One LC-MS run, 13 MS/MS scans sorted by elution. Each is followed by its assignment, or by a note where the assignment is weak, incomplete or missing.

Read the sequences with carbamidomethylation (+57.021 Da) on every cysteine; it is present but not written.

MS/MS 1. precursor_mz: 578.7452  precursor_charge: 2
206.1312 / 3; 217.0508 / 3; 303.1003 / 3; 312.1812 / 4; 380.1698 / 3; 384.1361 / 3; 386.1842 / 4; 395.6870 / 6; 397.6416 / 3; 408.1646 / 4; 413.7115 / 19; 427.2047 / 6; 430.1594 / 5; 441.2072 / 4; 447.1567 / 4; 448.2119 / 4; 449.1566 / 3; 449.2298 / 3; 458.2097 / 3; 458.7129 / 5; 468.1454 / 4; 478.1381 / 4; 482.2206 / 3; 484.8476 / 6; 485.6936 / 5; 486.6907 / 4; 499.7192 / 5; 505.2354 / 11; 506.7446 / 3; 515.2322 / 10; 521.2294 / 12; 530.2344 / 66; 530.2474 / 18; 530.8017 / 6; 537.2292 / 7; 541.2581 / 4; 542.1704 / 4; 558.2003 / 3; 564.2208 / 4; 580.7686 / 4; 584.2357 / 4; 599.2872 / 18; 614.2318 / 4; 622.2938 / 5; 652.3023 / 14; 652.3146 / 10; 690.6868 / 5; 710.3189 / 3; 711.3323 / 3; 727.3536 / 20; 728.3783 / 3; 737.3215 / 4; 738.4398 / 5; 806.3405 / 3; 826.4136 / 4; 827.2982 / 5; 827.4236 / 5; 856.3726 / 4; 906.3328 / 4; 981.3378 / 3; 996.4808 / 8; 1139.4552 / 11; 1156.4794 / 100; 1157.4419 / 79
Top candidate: YS[+79.9663]VQTADHR, 0.80 / Y[+79.9663]SVQTADHR, 0.05
Same sequence; the site is what is uncertain.
Precursor neutral mass: 1155.476 Da
Labelled peaks (top candidate): 312.1812 y(2); 427.2047 y(3); 599.2872 y(5); 727.3536 y(6); 826.4136 y(7); 413.7115 y(7)²⁺; 558.2003 b(4); 710.3189 y(6)-NH3; 827.2982 b(7)-H2O; 1156.4794 p; 827.4236 y(7)+i

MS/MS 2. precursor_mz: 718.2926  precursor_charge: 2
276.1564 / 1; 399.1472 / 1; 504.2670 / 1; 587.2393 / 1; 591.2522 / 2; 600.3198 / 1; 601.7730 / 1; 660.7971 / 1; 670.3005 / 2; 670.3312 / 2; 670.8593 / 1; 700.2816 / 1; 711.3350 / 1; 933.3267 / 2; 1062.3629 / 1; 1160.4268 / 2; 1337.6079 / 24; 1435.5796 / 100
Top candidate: YRSDS[+79.9663]QDEVEK, 0.55 / YRS[+79.9663]DSQDEVEK, 0.30
Same sequence; the site is what is uncertain.
Precursor neutral mass: 1434.571 Da
Labelled peaks (top candidate): 276.1564 y(2); 504.2670 y(4); 1160.4268 b(9); 591.2522 b(5)-H3PO4; 1435.5796 p

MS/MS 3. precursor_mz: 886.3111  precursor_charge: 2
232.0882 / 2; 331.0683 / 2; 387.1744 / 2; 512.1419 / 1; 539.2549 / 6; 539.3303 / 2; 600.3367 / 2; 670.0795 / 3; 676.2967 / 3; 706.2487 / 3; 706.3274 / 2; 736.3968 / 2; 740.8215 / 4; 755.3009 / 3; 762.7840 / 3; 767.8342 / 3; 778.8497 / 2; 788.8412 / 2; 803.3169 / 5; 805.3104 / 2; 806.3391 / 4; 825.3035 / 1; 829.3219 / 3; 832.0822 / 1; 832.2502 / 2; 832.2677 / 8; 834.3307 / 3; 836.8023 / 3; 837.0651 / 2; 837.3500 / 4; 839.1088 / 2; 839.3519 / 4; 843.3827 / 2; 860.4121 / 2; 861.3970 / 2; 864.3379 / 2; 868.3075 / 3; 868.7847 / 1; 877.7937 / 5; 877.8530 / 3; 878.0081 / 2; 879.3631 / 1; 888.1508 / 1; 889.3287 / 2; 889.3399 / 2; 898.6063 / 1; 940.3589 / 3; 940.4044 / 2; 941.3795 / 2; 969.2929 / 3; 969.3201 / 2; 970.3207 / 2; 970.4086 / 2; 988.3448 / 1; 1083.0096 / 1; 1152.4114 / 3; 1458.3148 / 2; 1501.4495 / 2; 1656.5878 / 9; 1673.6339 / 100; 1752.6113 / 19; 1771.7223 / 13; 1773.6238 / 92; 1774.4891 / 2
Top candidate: DRDY[+79.9663]SDHPSGGSY[+79.9663]R, 0.45 / DRDY[+79.9663]SDHPS[+79.9663]GGSYR, 0.40
Same sequence; the site is what is uncertain.
Precursor neutral mass: 1770.608 Da
Labelled peaks (top candidate): 706.2487 y(6); 803.3169 y(7); 940.3589 y(8); 1656.5878 y(13); 832.2502 b(6); 969.3201 b(7); 877.7937 p-NH3²⁺

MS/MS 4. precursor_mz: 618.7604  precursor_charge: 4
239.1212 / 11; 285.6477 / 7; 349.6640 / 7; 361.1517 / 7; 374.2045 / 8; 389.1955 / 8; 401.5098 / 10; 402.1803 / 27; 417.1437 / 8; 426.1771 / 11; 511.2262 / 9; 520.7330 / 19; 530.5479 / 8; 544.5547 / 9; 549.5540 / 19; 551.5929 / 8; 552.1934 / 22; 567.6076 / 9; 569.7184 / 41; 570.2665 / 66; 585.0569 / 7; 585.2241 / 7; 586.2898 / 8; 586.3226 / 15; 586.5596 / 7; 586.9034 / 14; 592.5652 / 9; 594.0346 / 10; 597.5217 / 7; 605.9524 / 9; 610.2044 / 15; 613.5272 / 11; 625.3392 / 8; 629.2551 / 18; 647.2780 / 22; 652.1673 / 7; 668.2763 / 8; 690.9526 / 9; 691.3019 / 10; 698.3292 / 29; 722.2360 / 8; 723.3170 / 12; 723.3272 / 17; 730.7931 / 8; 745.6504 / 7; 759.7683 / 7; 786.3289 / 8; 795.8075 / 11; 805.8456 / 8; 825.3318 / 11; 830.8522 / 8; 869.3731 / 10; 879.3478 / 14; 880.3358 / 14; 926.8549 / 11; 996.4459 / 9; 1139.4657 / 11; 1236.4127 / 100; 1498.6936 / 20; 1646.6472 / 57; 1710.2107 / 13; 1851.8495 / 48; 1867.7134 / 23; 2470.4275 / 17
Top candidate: THYPAQQGEY[+79.9663]QTHQPVY[+79.9663]HK, 0.85
Precursor neutral mass: 2471.012 Da; Residues the ladder does not order: T1-Y3, P4-A5, Y10-Q14, P15-K19
Labelled peaks: 723.3272 y(5); 730.7931 y(10)²⁺; 530.5479 y(11)³⁺; 1646.6472 y(12); 549.5540 y(12)³⁺; 690.9526 y(16)³⁺; 402.1803 b(3); 570.2665 b(5); 698.3292 b(6); 349.6640 b(6)²⁺; 879.3478 y(13)-NH3²⁺; 610.2044 int Y[+79.9663]QTH

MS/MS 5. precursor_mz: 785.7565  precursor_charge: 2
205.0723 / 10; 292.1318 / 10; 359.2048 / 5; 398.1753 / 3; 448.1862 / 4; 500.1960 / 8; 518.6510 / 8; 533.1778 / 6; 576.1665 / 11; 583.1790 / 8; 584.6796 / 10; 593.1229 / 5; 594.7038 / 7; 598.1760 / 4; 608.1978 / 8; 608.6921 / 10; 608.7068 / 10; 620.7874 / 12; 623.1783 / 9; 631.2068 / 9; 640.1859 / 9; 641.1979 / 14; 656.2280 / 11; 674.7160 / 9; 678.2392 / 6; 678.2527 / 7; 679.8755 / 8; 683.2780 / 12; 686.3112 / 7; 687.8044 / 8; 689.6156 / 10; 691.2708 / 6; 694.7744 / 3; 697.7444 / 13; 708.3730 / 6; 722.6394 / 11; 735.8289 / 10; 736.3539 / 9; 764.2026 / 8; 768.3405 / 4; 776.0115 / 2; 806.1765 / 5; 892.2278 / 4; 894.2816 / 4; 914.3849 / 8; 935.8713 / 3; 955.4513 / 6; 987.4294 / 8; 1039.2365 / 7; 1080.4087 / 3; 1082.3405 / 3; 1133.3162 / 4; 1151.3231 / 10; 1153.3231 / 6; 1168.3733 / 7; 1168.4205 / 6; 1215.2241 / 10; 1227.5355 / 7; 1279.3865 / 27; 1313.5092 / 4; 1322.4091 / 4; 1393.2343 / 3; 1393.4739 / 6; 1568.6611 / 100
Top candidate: GM[+15.9949]KDDDY[+79.9663]DDQLC, 0.90
Precursor neutral mass: 1569.498 Da; Residues the ladder does not order: G1-D4, Y7-D8, L11-C12
Labelled peaks: 292.1318 y(2); 448.1862 b(4); 678.2392 b(6); 518.6510 b(8)²⁺; 1151.3231 b(9); 576.1665 b(9)²⁺; 1279.3865 b(10); 674.7160 y(10)-H2O²⁺; 1133.3162 b(9)-H2O

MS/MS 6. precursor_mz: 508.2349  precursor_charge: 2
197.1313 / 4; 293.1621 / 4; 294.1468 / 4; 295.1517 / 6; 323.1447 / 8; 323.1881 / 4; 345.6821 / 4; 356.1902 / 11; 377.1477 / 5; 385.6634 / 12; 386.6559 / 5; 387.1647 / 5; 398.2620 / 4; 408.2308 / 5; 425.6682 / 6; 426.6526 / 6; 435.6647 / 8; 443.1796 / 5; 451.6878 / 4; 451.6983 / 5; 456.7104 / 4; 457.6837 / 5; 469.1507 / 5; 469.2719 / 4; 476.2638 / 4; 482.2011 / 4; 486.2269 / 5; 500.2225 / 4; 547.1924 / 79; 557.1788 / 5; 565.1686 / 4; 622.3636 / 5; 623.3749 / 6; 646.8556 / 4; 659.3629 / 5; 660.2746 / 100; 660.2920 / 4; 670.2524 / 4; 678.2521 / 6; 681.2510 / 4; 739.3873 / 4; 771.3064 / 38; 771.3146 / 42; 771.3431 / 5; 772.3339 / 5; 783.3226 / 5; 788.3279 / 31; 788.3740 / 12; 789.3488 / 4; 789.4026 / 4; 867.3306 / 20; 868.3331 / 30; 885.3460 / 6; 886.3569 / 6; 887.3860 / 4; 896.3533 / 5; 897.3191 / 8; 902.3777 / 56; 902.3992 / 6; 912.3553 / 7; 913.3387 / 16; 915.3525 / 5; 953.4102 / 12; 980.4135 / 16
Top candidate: LNQLY[+79.9663]ER, 0.98
Precursor neutral mass: 1014.455 Da; Residues the ladder does not order: Y5-R7
Labelled peaks: 547.1924 y(3); 660.2746 y(4); 788.3279 y(5); 902.3777 y(6); 451.6878 y(6)²⁺; 356.1902 b(3); 469.2719 b(4); 771.3064 y(5)-NH3; 385.6634 y(5)-H2O²⁺; 885.3460 y(6)-NH3; 443.1796 y(6)-NH3²⁺; 886.3569 y(6)-NH3+i

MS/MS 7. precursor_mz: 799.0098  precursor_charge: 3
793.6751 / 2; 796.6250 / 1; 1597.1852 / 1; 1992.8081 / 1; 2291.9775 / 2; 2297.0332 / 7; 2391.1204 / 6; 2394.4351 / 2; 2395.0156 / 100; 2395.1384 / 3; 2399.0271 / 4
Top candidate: RTEARSSDEENGPPSS[+79.9663]PDLDR, 0.35 / RTEARSSDEENGPPS[+79.9663]SPDLDR, 0.10 / RTEARSS[+79.9663]DEENGPPSSPDLDR, 0.05 / RTEARS[+79.9663]SDEENGPPSSPDLDR, 0.05
Same sequence; the site is what is uncertain.
Precursor neutral mass: 2394.008 Da
Labelled peaks (top candidate): 1992.8081 b(18); 2395.0156 p

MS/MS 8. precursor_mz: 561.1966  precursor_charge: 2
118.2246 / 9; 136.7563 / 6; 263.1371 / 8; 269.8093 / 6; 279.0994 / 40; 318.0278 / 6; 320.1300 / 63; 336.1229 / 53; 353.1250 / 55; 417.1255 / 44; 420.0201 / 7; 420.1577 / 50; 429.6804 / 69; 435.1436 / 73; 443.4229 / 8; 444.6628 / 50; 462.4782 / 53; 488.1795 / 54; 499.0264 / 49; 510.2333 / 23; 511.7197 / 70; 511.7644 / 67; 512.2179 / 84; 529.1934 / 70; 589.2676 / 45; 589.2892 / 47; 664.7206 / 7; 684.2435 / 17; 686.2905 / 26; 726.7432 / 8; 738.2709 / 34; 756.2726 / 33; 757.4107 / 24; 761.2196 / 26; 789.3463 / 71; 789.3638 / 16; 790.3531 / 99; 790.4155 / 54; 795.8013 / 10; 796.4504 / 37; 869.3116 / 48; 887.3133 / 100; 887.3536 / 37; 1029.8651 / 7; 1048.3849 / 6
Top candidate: SM[+15.9949]MS[+79.9663]PMADR, 0.99
Precursor neutral mass: 1120.379 Da; Residues the ladder does not order: S1-M2, P5-M6, A7-R9
Labelled peaks: 589.2676 y(5); 756.2726 y(6); 887.3133 y(7); 761.2196 b(6); 738.2709 y(6)-H2O; 789.3463 y(7)-H3PO4; 869.3116 y(7)-H2O; 435.1436 b(4)-H3PO4; 529.1934 p-CH4SO²⁺

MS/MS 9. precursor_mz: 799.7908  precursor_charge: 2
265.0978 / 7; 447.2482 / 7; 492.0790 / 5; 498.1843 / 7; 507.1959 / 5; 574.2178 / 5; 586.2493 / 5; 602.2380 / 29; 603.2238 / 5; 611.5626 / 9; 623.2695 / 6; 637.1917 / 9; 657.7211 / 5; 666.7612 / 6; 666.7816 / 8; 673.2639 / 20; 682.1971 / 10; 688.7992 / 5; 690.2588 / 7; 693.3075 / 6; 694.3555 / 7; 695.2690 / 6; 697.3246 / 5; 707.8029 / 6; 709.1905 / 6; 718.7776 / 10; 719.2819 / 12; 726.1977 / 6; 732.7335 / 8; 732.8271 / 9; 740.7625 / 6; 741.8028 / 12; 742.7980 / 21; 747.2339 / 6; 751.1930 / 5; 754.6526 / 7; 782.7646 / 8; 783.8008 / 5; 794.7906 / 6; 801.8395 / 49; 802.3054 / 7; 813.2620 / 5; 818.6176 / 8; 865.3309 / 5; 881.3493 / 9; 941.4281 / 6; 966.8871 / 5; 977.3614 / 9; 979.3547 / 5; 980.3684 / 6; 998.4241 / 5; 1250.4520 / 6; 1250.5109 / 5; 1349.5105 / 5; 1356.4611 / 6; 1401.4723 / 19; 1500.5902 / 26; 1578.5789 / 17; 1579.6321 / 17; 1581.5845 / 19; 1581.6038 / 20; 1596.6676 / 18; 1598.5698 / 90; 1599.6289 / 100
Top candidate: NQGGSS[+79.9663]WEAPY[+79.9663]SR, 0.30 / NQGGS[+79.9663]SWEAPY[+79.9663]SR, 0.30 / NQGGS[+79.9663]SWEAPYS[+79.9663]R, 0.15 / NQGGSS[+79.9663]WEAPYS[+79.9663]R, 0.10
Same sequence; the site is what is uncertain.
Precursor neutral mass: 1597.567 Da
Labelled peaks (top candidate): 602.2380 y(4); 673.2639 y(5); 802.3054 y(6); 1356.4611 y(11); 1598.5698 p

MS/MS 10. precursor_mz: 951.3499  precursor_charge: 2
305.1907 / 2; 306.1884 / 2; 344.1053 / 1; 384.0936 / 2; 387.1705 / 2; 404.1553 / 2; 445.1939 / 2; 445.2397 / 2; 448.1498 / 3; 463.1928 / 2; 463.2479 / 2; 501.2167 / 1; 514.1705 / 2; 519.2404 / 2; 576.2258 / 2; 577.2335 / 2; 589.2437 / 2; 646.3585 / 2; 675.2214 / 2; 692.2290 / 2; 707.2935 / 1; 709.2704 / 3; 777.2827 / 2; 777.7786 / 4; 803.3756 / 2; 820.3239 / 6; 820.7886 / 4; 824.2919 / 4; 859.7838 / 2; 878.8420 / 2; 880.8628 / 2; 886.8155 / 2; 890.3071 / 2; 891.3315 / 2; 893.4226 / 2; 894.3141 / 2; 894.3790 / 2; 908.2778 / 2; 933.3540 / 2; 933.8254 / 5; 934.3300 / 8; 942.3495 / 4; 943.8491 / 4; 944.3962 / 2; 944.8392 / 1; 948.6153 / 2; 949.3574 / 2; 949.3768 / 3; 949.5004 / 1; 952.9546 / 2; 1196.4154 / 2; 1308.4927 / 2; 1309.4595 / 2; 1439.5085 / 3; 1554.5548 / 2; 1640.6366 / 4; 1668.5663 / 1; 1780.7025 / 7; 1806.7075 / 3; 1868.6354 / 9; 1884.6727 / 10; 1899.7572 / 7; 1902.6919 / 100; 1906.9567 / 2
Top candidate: NFSNMDDEENY[+79.9663]SAASK, 0.75 / NFSNMDDEENYS[+79.9663]AASK, 0.15 / NFSNMDDEENYSAAS[+79.9663]K, 0.10
Same sequence; the site is what is uncertain.
Precursor neutral mass: 1900.685 Da
Labelled peaks (top candidate): 463.2479 y(5); 820.3239 y(7); 949.3574 y(8); 1439.5085 y(12); 777.2827 y(13)²⁺; 820.7886 y(14)²⁺; 894.3141 y(15)²⁺; 463.1928 b(4); 709.2704 b(6); 824.2919 b(7); 1196.4154 b(10); 1668.5663 b(14); 445.2397 y(5)-H2O; 576.2258 b(5)-H2O; 692.2290 b(6)-NH3; 942.3495 p-H2O²⁺

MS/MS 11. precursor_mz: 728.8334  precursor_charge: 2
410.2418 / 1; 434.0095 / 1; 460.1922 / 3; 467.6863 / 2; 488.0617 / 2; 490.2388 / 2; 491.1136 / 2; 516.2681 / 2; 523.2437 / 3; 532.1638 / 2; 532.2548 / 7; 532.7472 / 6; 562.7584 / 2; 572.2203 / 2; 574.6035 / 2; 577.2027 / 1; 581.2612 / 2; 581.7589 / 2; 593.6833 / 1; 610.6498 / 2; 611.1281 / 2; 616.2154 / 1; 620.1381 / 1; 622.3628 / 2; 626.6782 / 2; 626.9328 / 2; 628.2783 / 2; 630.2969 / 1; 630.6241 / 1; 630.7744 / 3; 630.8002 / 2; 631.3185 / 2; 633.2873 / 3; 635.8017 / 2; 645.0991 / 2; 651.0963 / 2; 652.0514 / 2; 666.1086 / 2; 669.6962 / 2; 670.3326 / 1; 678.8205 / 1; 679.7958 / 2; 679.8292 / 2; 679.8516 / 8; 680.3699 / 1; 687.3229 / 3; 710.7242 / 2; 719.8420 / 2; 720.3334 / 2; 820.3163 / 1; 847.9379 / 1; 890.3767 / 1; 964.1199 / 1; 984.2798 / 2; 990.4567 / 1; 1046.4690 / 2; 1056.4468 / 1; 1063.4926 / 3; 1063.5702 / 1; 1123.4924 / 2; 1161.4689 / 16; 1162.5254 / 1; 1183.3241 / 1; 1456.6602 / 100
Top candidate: VPVPGPGS[+79.9663]GGNGPER, 0.60
Precursor neutral mass: 1455.652 Da
Labelled peaks: 1161.4689 y(12); 630.7744 y(13)²⁺; 1056.4468 b(12); 1063.4926 y(12)-H3PO4; 532.2548 y(12)-H3PO4²⁺; 679.8516 p-H3PO4²⁺; 720.3334 p-NH3²⁺; 1456.6602 p

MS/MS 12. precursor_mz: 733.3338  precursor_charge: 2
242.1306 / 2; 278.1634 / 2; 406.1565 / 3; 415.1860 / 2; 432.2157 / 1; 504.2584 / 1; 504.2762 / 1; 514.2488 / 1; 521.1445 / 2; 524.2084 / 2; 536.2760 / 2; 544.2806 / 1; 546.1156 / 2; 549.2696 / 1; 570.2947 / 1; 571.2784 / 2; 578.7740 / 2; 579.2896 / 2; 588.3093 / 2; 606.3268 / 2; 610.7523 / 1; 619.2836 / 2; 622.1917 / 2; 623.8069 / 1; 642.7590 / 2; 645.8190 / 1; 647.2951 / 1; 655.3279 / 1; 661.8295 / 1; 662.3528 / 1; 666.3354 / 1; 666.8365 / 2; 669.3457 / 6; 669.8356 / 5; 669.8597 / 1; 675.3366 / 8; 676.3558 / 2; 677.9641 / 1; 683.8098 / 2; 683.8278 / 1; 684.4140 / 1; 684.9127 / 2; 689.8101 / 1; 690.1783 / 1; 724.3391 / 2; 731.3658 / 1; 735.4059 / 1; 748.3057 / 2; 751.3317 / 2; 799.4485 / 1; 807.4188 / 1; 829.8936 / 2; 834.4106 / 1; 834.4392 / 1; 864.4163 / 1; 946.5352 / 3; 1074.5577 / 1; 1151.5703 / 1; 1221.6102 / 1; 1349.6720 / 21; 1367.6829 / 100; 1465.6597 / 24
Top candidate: S[+79.9663]SHETLNIVEEK, 0.45 / SS[+79.9663]HETLNIVEEK, 0.45
Same sequence; the site is what is uncertain.
Precursor neutral mass: 1464.653 Da
Labelled peaks (top candidate): 504.2584 y(4); 1074.5577 y(9); 606.3268 y(10)²⁺; 521.1445 b(4); 622.1917 b(5); 524.2084 b(5)-H3PO4; 751.3317 b(7)-H3PO4; 864.4163 b(8)-H3PO4; 724.3391 p-H2O²⁺; 1465.6597 p

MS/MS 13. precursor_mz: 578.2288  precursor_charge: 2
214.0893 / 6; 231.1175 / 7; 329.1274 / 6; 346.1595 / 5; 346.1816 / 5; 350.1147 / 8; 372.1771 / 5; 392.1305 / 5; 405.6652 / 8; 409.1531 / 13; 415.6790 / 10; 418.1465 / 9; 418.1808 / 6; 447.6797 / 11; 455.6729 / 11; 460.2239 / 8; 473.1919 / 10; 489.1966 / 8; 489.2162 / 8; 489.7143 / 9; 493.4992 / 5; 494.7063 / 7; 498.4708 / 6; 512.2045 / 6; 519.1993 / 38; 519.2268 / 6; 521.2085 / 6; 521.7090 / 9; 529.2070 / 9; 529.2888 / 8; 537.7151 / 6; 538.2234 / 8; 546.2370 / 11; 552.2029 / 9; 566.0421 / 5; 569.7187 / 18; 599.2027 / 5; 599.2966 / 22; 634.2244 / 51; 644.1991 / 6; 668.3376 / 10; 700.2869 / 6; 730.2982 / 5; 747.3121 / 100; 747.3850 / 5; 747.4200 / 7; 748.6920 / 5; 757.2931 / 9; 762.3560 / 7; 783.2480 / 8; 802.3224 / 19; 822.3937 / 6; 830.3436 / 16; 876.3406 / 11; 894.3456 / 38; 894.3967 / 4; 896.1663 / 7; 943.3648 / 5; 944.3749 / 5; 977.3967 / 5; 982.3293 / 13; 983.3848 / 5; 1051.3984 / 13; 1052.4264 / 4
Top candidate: NFM[+15.9949]IDTY[+79.9663]R, 0.99
Precursor neutral mass: 1154.443 Da; Residues the ladder does not order: Y7-R8
Labelled peaks: 418.1465 y(2); 519.1993 y(3); 634.2244 y(4); 747.3121 y(5); 894.3456 y(6); 447.6797 y(6)²⁺; 521.2085 y(7)²⁺; 409.1531 b(3); 830.3436 y(6)-CH4SO; 876.3406 y(6)-H2O; 415.6790 y(6)-CH4SO²⁺; 512.2045 y(7)-H2O²⁺; 392.1305 b(3)-NH3; 546.2370 p-CH4SO²⁺; 569.7187 p-NH3²⁺

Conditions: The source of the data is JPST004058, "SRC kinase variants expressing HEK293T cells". The sample comes from Homo sapiens. Conditions of this sample: strain: HEK293T; material: cell lysate; extract: TiO2 phosphopeptide enrichment. The enzyme used for digestion was trypsin.